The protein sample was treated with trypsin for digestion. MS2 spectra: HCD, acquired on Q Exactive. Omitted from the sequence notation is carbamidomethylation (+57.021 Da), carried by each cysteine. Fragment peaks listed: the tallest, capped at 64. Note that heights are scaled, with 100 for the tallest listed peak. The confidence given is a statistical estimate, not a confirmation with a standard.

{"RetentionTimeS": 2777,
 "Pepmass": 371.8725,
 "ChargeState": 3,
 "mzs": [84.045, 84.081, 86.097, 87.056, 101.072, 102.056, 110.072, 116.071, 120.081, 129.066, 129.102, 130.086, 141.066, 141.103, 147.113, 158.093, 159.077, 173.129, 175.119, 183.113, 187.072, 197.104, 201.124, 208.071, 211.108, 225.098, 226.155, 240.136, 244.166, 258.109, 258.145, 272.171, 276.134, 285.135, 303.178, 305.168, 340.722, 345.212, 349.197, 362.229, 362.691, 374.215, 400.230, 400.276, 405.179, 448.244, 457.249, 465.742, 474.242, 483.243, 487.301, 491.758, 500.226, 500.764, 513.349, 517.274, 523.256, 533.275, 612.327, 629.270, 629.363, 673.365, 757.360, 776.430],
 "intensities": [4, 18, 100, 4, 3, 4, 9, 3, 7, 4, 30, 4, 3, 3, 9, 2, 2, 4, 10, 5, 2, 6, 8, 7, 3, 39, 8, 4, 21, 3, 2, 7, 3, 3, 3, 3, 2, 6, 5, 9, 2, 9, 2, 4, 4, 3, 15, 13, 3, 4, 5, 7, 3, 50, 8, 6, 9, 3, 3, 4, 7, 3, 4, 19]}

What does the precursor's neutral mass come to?
1112.596 Da, from (m/z − 1.00728) × 3.

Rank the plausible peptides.
ISHFQEKPK
Reliability: 0.99
Other contenders: none in contention

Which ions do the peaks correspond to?
m/z 84.045: imm. E-H2O
m/z 84.081: imm. K-NH3
m/z 86.097: imm. L/I
m/z 101.072: imm. Q
m/z 102.056: imm. E
m/z 110.072: imm. H
m/z 120.081: imm. F
m/z 129.102: y1-H2O
m/z 130.086: y1-NH3
m/z 147.113: y1
m/z 173.129: a2
m/z 183.113: b2-H2O
m/z 197.104: SH-CO internal
m/z 201.124: b2
m/z 225.098: SH internal
m/z 226.155: y2-H2O
m/z 240.136: EK-H2O internal
m/z 244.166: y2
m/z 258.109: QE internal
m/z 258.145: EK internal
m/z 276.134: FQ internal
m/z 285.135: HF internal
m/z 305.168: y7³⁺
m/z 405.179: FQE internal
m/z 448.244: y7-H2O²⁺
m/z 457.249: y7²⁺
m/z 491.758: y8-H2O²⁺
m/z 500.226: SHFQ internal
m/z 500.764: y8²⁺
m/z 533.275: FQEK internal
m/z 629.363: y5
m/z 776.430: y6